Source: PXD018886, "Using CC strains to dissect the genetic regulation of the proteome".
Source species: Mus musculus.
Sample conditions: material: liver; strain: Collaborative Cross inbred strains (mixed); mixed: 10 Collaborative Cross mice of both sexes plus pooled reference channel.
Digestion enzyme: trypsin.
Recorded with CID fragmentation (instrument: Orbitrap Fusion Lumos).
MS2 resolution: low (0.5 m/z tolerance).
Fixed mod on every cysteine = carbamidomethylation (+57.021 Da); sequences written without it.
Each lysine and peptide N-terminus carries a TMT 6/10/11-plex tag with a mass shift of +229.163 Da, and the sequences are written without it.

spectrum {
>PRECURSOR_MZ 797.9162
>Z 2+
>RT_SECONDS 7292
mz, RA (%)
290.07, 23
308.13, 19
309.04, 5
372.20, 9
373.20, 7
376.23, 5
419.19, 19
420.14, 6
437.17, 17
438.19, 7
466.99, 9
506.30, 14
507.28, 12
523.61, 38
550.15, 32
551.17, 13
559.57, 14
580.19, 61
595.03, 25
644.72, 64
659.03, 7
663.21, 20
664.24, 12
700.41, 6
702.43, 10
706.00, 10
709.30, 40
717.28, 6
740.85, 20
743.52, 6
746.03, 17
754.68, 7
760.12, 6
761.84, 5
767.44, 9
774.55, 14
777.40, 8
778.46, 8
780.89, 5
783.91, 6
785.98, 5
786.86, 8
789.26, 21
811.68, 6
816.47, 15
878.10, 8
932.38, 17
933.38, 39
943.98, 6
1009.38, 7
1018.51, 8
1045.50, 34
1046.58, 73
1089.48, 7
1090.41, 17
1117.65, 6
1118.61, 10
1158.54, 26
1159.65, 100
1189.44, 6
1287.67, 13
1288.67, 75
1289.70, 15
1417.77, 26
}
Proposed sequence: YLPDTLLLEEC
Match confidence: 99%
Chemical formula: C69[13C]4H116N13[15N]O23S
Matched intensity: 23%
Peptide ends: one end was not made by the enzyme
Order not shown by the fragments: Y1-L2, P3-L6, E10-C11
Peaks accounted for: y2-18 at 290.07; y2 at 308.13; y3-18 at 419.19; y3-18 iso1 at 420.14; y3 at 437.17; y3 iso1 at 438.19; b2 at 506.30; y4 at 550.15; y4 iso1 at 551.17; y5 at 663.21; b4-18 at 700.41; b6 at 932.38; b7 at 1045.50; y9 at 1089.48; b8 at 1158.54; b9 at 1287.67